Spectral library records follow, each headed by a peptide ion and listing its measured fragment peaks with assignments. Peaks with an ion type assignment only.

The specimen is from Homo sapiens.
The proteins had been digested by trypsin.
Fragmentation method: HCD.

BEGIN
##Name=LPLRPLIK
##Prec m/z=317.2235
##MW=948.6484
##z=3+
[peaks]
112.088;4 (R-NH3 immonium)
129.103;45 (y1-H2O)
130.087;61 (y1-NH3)
147.113;50 (y1)
183.149;30 (a2)
211.144;16 (b2)
242.186;3 (y2-H2O)
254.164;3 (RP internal)
260.198;11 (y2)
270.193;7 (LR internal)
279.529;48 (y7(3+))
289.195;20 (b5(2+))
313.720;5 (y5(2+))
324.229;2 (b3)
345.738;6 (b6(2+))
367.246;29 (PLR internal)
370.263;30 (y6(2+))
410.277;5 (y7-NH3(2+))
418.790;100 (y7(2+))
452.335;16 (a4)
463.307;3 (b4-NH3)
464.301;4 (PLRP internal)
470.335;10 (y4)
480.330;23 (b4)
549.388;47 (a5)
560.360;2 (b5-NH3)
577.383;84 (b5)
609.410;3 (y5-NH3)
626.433;14 (y5)
662.472;64 (a6)
690.466;53 (b6)
722.498;4 (y6-NH3)
739.517;18 (y6)
END
Estimated probability: 0.99